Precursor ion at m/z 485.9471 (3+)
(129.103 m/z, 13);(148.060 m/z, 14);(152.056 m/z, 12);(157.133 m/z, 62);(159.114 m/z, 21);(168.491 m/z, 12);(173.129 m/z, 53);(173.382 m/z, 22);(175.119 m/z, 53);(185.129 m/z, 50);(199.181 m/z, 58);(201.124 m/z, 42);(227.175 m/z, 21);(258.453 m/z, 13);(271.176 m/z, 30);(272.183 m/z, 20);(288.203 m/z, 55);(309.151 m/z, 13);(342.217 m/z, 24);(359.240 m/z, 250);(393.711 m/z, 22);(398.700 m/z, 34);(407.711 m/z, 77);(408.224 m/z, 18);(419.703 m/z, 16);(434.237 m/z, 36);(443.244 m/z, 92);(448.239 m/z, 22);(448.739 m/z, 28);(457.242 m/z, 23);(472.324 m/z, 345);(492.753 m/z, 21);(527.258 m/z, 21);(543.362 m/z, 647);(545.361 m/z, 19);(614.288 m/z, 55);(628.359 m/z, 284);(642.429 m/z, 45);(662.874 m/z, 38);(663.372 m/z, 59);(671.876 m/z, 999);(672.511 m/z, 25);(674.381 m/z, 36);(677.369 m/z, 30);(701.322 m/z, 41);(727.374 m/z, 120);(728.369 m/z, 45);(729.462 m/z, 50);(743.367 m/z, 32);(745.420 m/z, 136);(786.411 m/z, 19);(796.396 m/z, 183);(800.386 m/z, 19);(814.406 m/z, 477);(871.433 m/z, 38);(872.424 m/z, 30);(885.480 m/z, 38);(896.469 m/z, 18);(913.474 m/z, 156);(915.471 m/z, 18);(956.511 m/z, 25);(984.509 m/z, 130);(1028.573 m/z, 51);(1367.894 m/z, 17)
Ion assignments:
175.119,y1 +R
288.203,y2 +I
359.240,y3 +A
472.324,y4 +L
543.362,y5 +A
272.183,y5++
642.429,y6 +V
729.462,y7 +S
1028.573,y10 +PSD
628.359,y12++ +AR
671.876,y13++ +S
201.124,b2 +IS
727.374,b7
814.406,b8 +S
407.711,b8++
913.474,b9 +V
457.242,b9++
984.509,b10 +A
271.176,y2-NH3
342.217,y3-NH3
662.874,y13-H2O++
796.396,b8-H2O
398.700,b8-H2O++
448.239,b9-H2O++
173.129,a2
786.411,a8
885.480,a9
956.511,a10
157.133,int AL-CO
185.129,int AL
663.372,y13-H2O++ 13C
Top hit: ISARPSDSVALAIR
Certainty: 0.99
Modifications: none
Elemental formula: C62H110N20O20
Intensity explained: 81%
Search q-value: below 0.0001
Source protein: BFN domain-containing protein (FEAC_03450, A0A0D8FXH5)
Location: 101-114
Neutral mass: 1454.819 Da
Stretches of unproven order: A3-R4, P5-D7

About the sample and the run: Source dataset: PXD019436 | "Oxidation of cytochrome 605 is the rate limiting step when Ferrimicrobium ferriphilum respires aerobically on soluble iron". The origin of the sample is Ferrimicrobium acidiphilum DSM 19497. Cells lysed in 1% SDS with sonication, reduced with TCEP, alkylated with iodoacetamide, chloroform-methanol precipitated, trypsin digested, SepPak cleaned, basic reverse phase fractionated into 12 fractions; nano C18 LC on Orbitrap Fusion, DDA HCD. Sample details: strain: DSM 19497; material: cells. The enzyme used for digestion was trypsin. Spectra were acquired by HCD fragmentation; the instrument was Orbitrap Fusion.